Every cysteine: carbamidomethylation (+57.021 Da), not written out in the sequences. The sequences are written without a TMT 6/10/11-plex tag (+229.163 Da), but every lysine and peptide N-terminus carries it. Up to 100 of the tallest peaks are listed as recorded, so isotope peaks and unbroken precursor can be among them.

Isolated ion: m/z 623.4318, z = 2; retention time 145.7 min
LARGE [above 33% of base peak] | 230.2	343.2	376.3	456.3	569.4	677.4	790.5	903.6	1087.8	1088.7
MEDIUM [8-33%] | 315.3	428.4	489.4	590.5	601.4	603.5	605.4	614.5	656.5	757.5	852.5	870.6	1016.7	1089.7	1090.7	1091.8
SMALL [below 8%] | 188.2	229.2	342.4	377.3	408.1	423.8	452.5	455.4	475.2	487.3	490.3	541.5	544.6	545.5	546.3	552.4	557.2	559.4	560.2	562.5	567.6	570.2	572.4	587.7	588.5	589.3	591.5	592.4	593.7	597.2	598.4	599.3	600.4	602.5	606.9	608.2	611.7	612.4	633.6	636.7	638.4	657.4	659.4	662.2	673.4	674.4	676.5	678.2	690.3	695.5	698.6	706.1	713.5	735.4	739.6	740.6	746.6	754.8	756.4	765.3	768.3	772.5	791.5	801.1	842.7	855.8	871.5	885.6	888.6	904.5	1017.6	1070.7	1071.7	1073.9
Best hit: LILSTLK - about even; ILLSTLK - about even; LLISTLK - less likely
Fragment annotation (top candidate): [(790.5, "y5"), (903.6, "y6"), (677.4, "y4"), (456.3, "b2"), (343.2, "b1"), (569.4, "b3"), (376.3, "y1"), (614.5, "precursor-H2O++"), (590.5, "y3"), (489.4, "y2"), (656.5, "b4"), (315.3, "a1"), (870.6, "b6"), (757.5, "b5"), (428.4, "a2"), (852.5, "b6-H2O"), (739.6, "b5-H2O"), (904.5, "y6 iso1"), (591.5, "y3 iso1"), (638.4, "b4-H2O"), (541.5, "a3"), (885.6, "y6-H2O"), (791.5, "y5 iso1"), (377.3, "y1 iso1"), (659.4, "y4-H2O"), (871.5, "b6 iso1"), (490.3, "y2 iso1"), (657.4, "b4 iso1"), (740.6, "b5-H2O iso1")]

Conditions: The specimen is from Homo sapiens. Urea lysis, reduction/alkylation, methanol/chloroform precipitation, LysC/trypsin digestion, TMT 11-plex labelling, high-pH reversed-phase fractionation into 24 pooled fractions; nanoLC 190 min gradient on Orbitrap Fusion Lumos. Experimental condition: run type: fraction series; strain: Jurkat; material: cells; health: T-cell acute lymphoblastic leukemia cell line; time: 4 hours; tmt channels: vehicle (DMSO) x3, ALV1 1 µM, ALV2 1 µM; fraction: 8. Proteins were proteolysed with trypsin. Acquisition: CID on Orbitrap Fusion Lumos. Fragment tolerance: 0.5 m/z.